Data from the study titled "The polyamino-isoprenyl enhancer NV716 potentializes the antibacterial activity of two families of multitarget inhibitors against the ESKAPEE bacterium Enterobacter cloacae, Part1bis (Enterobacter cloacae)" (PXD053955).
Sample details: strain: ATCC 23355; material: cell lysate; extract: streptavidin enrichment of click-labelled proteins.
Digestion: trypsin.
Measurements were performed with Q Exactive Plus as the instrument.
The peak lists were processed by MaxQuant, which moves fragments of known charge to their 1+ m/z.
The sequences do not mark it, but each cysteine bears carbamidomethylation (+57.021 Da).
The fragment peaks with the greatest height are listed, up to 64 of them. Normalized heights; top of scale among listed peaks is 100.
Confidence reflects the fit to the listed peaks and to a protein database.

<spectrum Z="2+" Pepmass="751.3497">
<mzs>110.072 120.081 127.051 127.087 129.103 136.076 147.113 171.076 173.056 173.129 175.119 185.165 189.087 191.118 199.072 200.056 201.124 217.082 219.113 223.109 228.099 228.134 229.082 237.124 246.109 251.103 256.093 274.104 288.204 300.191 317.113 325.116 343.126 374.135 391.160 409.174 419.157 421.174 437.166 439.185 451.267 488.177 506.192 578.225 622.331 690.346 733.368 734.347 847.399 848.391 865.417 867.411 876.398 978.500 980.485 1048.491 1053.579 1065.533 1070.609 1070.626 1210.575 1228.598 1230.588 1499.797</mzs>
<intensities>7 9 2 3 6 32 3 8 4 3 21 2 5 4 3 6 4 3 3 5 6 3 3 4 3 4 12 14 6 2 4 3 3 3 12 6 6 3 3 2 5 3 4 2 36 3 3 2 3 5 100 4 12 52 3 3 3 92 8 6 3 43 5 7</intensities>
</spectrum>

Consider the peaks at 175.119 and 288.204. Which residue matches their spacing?
The difference is 113.085, which corresponds to leucine or isoleucine (L/I), residue mass 113.084.

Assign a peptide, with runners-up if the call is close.
GN(deam)TYSINEGNYIR 98%

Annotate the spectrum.
- y1, 175.119
- y2, 288.204
- y3, 451.267
- y5, 622.331
- y7, 865.417
- y8, 978.500
- y9, 1065.533
- y10, 1228.598
- b2, 173.056
- b3, 274.104
- b4, 437.166
- y6-H2O, 733.368
- y6-NH3, 734.347
- y7-H2O, 847.399
- y7-NH3, 848.391
- y10-H2O, 1210.575
- b3-H2O, 256.093
- b4-H2O, 419.157
- b5-H2O, 506.192
- a3, 246.109
- a4, 409.174
- int SI-CO, 173.129
- int N(deam)T-CO, 189.087
- int N(deam)T-H2O, 199.072
- int SI, 201.124
- int N(deam)T, 217.082
- int YS-CO, 223.109
- int IN, 228.134
- int YS, 251.103
- imm(Y), 136.076

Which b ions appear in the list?
b2, b3 and b4.

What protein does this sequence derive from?
Fructose-1,6-bisphosphatase class 1 (fbp, A0A330GCI4), residues 200 to 212.

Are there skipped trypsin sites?
None.